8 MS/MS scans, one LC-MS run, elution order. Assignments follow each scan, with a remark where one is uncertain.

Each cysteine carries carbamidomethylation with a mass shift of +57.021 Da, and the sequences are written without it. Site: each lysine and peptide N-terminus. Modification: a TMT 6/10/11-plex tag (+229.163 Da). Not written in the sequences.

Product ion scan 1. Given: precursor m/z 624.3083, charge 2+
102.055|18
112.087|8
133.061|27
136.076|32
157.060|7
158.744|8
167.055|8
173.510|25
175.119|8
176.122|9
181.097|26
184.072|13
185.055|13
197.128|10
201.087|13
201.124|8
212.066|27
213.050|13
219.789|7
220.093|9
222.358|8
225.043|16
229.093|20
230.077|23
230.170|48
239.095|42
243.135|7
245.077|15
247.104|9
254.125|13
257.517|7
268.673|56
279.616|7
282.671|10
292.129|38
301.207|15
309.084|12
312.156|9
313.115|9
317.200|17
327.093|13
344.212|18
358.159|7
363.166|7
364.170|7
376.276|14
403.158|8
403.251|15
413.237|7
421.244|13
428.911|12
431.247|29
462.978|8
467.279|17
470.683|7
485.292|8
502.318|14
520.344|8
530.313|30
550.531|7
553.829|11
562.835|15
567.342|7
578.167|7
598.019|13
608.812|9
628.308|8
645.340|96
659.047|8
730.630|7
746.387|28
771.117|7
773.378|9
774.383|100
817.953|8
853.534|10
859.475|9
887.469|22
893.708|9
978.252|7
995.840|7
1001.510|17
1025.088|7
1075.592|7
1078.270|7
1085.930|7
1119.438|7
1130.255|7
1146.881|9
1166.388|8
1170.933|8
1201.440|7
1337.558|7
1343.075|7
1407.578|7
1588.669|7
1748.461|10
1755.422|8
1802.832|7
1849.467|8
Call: NSVDELNNN
Confidence in the match: confident
PTMs: only the fixed ones
Monoisotopic mass: 1246.5992 Da
Error: +2.2 ppm
Intensity explained: 37%
Protein: Fibrinogen beta chain (FGB, P02675)
Protein positions: 125-133
Organism: Homo sapiens
Termini: one end was not made by the enzyme
Order taken from the database: none
Explained peaks:
- 102.06: imm. E
- 133.06: y1
- 229.09: y2-H2O
- 230.08: y2-NH3
- 230.17: whole tag
- 247.10: y2
- 344.21: b1
- 358.16: int(DEL)
- 403.25: a2
- 413.24: b2-H2O
- 431.25: b2
- 502.32: a3
- 530.31: b3
- 628.31: b4-NH3
- 645.34: b4
- 746.39: a5
- 774.38: b5
- 859.48: a6
- 887.47: b6
- 1001.51: b7

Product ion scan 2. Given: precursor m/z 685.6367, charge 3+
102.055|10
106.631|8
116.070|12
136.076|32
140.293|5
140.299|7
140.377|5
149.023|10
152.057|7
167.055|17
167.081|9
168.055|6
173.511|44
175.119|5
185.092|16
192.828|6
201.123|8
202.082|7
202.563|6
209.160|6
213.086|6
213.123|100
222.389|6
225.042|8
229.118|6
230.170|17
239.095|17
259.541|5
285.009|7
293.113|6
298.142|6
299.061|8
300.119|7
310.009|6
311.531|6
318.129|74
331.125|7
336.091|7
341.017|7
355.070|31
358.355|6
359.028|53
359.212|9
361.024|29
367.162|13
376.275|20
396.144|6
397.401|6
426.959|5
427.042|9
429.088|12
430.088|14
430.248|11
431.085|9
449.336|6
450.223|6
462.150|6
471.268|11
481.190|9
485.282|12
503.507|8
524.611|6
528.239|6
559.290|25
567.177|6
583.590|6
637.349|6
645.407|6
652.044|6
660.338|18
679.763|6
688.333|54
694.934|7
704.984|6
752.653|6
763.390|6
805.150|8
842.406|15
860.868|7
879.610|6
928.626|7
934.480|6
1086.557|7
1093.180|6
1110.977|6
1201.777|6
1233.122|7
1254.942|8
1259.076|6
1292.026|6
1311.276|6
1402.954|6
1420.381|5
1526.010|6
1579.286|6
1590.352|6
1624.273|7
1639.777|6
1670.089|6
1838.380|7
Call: EAEEPGPDSENSQENPP
Confidence in the match: fairly confident
PTMs: only the fixed ones
Monoisotopic mass: 2053.8915 Da
Error: -1.6 ppm
Intensity explained: 24%
Protein: MAP kinase-activating death domain protein (MADD, Q8WXG6)
Protein positions: 681-697
Organism: Homo sapiens
Termini: one end was not made by the enzyme
Order taken from the database: P5-G6, P7-N15
Explained peaks:
- 102.06: imm. E
- 116.07: y1
- 213.12: y2
- 230.17: whole tag
- 359.21: b1
- 430.25: b2
- 559.29: b3
- 660.34: a4
- 688.33: b4
- 842.41: b6

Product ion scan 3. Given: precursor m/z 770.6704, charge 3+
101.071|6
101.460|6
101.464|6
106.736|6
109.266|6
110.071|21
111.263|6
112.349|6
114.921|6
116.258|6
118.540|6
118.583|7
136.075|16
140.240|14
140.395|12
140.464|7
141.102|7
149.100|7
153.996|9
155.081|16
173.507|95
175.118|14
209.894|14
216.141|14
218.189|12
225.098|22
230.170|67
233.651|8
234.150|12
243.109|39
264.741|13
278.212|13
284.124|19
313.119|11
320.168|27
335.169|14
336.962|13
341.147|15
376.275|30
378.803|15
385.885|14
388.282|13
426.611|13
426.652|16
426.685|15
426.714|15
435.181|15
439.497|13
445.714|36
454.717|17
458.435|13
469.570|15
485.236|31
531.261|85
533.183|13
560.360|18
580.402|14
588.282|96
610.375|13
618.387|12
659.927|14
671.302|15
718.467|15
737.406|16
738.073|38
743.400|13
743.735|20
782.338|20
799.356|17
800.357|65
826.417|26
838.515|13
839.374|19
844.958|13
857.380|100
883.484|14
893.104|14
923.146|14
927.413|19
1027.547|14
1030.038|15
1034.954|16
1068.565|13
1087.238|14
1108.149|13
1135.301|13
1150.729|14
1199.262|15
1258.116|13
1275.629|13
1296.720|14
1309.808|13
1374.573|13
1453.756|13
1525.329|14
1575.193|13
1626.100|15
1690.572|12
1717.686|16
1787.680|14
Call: EGDGPDGPADDGAGAQADLEHS
Confidence in the match: fairly confident
PTMs: only the fixed ones
Monoisotopic mass: 2308.9883 Da
Error: +0.5 ppm
Intensity explained: 35%
Protein: Pro-opiomelanocortin (POMC, P01189)
Protein positions: 187-208
Organism: Homo sapiens
Termini: one end was not made by the enzyme
Order taken from the database: E1-D3, P5-D6, P8-A13, G14-A15, A17-D18, L19-E20, H21-S22
Explained peaks:
- 101.07: imm. Q
- 110.07: imm. H
- 225.10: y2-H2O
- 230.17: whole tag
- 243.11: y2
- 284.12: int(PAD)
- 341.15: int(DGPA)
- 485.24: y4
- 531.26: b3
- 588.28: b4
- 671.30: y6
- 782.34: b6-H2O
- 799.36: y7
- 800.36: b6
- 839.37: b7-H2O
- 857.38: b7
- 927.41: y9

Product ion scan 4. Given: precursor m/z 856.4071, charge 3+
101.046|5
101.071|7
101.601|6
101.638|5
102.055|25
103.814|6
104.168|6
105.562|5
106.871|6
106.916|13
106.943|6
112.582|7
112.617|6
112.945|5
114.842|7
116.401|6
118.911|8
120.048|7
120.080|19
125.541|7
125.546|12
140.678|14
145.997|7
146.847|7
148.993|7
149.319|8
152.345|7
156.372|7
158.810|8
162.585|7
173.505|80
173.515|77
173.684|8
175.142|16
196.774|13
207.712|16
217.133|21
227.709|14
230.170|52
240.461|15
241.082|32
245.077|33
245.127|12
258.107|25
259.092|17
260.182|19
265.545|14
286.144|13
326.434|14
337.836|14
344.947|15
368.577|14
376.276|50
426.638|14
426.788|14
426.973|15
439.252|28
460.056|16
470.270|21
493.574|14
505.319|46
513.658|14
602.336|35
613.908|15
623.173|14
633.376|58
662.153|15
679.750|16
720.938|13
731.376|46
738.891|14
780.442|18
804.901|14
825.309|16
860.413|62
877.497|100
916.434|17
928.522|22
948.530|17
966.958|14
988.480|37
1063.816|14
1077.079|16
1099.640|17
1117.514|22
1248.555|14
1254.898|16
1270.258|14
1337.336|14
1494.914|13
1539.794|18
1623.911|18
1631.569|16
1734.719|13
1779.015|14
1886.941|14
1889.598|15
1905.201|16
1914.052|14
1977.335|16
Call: VGSEEEQEEEDEAPFQEK
Confidence in the match: confident
PTMs: only the fixed ones
Monoisotopic mass: 2566.1964 Da
Error: +1.2 ppm
Intensity explained: 34%
Protein: Nuclear ubiquitous casein and cyclin-dependent kinase substrate 1 (NUCKS1, Q9H1E3)
Protein positions: 111-128
Organism: Homo sapiens
Termini: one end was not made by the enzyme
Order taken from the database: V1-E4, E9-E12
Explained peaks:
- 101.07: imm. Q
- 102.06: imm. E
- 120.08: imm. F
- 230.17: whole tag
- 376.28: y1
- 439.25: y5^2
- 505.32: y2
- 602.34: b4
- 633.38: y3
- 731.38: b5
- 780.44: y4
- 860.41: b6
- 877.50: y5
- 948.53: y6
- 988.48: b7
- 1117.51: b8

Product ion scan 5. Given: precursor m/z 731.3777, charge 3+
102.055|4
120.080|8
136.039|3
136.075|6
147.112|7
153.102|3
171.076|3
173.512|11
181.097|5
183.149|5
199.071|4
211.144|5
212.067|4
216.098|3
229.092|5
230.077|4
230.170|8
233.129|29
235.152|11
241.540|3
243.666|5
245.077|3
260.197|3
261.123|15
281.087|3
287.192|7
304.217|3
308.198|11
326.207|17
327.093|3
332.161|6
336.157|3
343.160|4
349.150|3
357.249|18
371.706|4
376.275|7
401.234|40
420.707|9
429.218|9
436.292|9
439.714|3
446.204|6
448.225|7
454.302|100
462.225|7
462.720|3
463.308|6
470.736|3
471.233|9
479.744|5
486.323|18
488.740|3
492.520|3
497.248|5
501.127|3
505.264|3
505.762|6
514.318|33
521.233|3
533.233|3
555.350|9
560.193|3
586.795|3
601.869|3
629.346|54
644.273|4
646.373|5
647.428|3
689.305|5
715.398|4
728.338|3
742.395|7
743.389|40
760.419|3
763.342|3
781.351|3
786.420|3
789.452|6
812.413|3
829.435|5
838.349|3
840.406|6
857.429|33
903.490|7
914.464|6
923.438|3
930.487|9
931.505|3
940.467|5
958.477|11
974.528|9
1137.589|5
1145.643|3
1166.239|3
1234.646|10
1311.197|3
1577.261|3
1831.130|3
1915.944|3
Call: GGYVTNHIYTWVDPQGR
Confidence in the match: doubtful
Other contenders: PRM(ox)DPVLSGRSATEMSGR - doubtful
The evidence is split between these peptides.
Explained peaks (first sequence):
- 136.08: imm. Y
- 230.17: whole tag
- 287.19: b1
- 326.21: b2-H2O
- 420.71: y7-NH3^2
- 429.22: y7^2
- 471.23: b7-NH3^2
- 479.74: b7^2
- 840.41: y7-NH3
- 857.43: y7
- 1234.65: b9

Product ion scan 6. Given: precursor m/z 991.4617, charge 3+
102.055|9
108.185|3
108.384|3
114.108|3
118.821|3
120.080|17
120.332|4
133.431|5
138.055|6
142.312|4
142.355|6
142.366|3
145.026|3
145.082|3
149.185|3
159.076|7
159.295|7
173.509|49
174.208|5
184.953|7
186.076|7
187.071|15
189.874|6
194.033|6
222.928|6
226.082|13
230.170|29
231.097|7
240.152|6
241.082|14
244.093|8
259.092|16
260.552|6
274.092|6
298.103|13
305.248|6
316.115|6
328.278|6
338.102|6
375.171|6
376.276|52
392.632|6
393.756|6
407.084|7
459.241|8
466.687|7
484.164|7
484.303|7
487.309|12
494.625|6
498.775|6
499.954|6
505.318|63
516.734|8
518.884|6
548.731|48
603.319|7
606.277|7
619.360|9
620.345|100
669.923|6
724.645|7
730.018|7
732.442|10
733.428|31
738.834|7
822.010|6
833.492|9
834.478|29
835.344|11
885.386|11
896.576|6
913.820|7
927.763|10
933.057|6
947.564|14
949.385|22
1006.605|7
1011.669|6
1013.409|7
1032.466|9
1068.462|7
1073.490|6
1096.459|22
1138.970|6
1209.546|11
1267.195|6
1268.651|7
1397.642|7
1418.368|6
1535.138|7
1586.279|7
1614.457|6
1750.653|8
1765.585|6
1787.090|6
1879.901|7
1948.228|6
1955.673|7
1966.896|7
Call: DNM(ox)NDNFLEGEEENELTLN(deam)EK
Confidence in the match: confident
PTMs: oxidation on M3 and deamidation on N19
Monoisotopic mass: 2971.3646 Da
Error: -0.5 ppm
Intensity explained: 45%
Protein: Secretogranin-1 (CHGB, P05060)
Protein positions: 540-560
Organism: Homo sapiens
Order taken from the database: D1-N2, N4-D5, E9-E15
Explained peaks:
- 102.06: imm. E
- 120.08: imm. F
- 230.17: whole tag
- 298.10: int(EGE-H2O)
- 316.12: int(EGE)
- 376.28: y1
- 459.24: b2
- 487.31: y2-H2O
- 505.32: y2
- 603.32: y3-NH3
- 606.28: b3
- 620.35: y3
- 733.43: y4
- 834.48: y5
- 835.34: b5
- 885.39: b6-CH4SO
- 947.56: y6
- 949.39: b6
- 1032.47: b7-CH4SO
- 1068.46: a7
- 1096.46: b7
- 1209.55: b8

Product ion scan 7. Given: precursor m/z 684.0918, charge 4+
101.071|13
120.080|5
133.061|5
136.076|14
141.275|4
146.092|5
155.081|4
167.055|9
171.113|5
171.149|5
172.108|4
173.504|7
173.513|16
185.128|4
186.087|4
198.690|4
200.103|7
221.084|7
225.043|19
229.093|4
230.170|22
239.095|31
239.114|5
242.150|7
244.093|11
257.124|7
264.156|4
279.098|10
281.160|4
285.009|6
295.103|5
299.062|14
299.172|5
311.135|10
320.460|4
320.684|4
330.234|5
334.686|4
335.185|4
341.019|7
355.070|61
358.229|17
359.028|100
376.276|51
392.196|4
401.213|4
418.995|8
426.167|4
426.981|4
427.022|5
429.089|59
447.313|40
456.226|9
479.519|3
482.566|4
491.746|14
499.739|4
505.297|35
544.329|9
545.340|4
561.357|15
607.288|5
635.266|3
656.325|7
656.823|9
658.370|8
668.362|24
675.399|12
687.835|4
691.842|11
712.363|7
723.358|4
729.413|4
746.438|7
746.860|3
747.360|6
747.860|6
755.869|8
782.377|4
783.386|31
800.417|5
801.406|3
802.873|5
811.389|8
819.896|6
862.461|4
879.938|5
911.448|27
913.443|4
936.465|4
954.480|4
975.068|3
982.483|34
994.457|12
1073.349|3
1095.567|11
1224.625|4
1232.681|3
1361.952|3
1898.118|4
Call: QFYDQALQQAVVDDDANNAK, carrying a sodium ion in place of a proton (+21.982 Da) at an undetermined site
Confidence in the match: fairly confident
Protein: CD81 antigen (CD81, P60033)
Protein positions: 125-144
Organism: Homo sapiens
Explained peaks:
- 101.07: imm. Q
- 120.08: imm. F
- 136.08: imm. Y
- 230.17: whole tag
- 299.17: int(QAV)
- 330.23: a1
- 358.23: b1
- 376.28: y1
- 426.17: int(FYD)
- 447.31: y2
- 499.74: y7^2
- 505.30: b2
- 544.33: y3-NH3
- 545.34: y3-NH3 13C
- 561.36: y3
- 656.33: y10^2
- 656.82: y10^2 13C
- 658.37: y4-NH3
- 668.36: b3
- 675.40: y4
- 691.84: y11^2
- 729.41: y5-NH3
- 746.44: y5
- 746.86: y12-H2O^2
- 747.36: y12-NH3^2
- 747.86: y12-NH3^2 13C
- 755.87: y12^2
- 783.39: b4
- 811.39: y13-NH3^2
- 819.90: y13^2
- 911.45: b5
- 954.48: a6
- 982.48: b6
- 1095.57: b7

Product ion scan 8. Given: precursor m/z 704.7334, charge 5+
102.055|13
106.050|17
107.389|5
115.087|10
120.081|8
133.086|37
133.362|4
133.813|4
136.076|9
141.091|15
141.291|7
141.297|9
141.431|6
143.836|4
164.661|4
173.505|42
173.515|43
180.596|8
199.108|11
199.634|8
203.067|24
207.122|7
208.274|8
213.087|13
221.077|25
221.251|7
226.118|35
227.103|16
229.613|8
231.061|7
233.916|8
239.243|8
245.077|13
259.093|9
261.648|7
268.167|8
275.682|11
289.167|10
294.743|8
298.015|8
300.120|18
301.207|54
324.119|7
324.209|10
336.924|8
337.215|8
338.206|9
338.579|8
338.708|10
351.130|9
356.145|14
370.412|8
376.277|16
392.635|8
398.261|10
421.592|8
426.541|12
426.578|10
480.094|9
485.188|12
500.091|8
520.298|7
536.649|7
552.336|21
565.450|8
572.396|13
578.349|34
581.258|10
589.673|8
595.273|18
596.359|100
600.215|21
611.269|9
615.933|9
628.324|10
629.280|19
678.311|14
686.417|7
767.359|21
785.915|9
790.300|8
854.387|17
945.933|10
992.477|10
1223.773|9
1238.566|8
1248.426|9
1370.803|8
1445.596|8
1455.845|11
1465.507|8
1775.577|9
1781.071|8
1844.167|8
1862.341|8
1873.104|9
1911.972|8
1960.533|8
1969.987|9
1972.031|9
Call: APPTPPPSTDTAPQPDSSLEILPEEEDEGADS via the M+1 peak
Confidence in the match: tentative
Explained peaks:
- 102.06: imm. E
- 106.05: y1
- 203.07: y2-H2O
- 221.08: y2
- 300.12: int(PDS)
- 301.21: b1
- 356.15: int(PEE)
- 398.26: b2
- 485.19: int(PEEE)
- 578.35: b4-H2O
- 595.27: int(PPPSTD)
- 596.36: b4
- 600.22: int(PEEED)
- 629.28: int(PDSSLE)

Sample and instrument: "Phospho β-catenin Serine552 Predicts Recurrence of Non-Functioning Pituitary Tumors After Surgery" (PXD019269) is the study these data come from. Species of origin: Homo sapiens. SDS lysis of frozen tumour tissue, pooling per subgroup, trypsin digestion, TMT 4-plex labelling, basic pH RP fractionation into 12 fractions, TiO2 phosphopeptide enrichment; nanoLC-MS/MS on Orbitrap Fusion/Velos, HCD, data-dependent. Conditions of this sample: material: pituitary tumour tissue; clinical group: non-functioning pituitary tumour; extract: TiO2 phosphopeptide enrichment; tmt channels: non-invasive/non-recurrent (126), invasive (127, 129), recurrent (130); fraction: bRPLC fraction 4. The protein sample was treated with trypsin for digestion. Precursors were fragmented using HCD.